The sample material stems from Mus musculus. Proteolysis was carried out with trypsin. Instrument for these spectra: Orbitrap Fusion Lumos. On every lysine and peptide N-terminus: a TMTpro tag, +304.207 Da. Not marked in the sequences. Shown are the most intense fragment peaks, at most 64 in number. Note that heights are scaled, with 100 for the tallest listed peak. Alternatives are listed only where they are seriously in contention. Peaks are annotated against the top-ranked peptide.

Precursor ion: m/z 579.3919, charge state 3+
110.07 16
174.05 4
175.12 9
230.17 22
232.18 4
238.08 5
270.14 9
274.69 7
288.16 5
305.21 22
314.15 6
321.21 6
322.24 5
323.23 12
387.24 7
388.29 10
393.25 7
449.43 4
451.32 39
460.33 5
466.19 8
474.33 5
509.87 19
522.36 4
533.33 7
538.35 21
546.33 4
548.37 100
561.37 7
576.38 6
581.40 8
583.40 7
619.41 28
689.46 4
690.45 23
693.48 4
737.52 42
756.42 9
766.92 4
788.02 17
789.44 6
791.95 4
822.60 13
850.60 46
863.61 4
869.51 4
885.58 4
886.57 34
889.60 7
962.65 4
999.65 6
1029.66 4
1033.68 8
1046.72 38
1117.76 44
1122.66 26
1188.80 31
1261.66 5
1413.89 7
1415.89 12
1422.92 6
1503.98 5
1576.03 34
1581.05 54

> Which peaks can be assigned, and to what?
- y2(2+), 274.69
- whole tag, 305.21
- y1, 451.32
- b3(2+), 474.33
- y2, 548.37
- y3, 619.41
- y4, 690.45
- b1, 737.52
- a2, 822.60
- b2, 850.60
- y6, 886.57
- y7, 999.65
- b4, 1046.72
- b5, 1117.76
- b6, 1188.80

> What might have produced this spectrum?
- KLPVAAPK (prob. 99%)

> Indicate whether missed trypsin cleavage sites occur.
Missed cleavage count: 1; located after K1.

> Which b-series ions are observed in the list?
b1, b2, b3, b4, b5 and b6.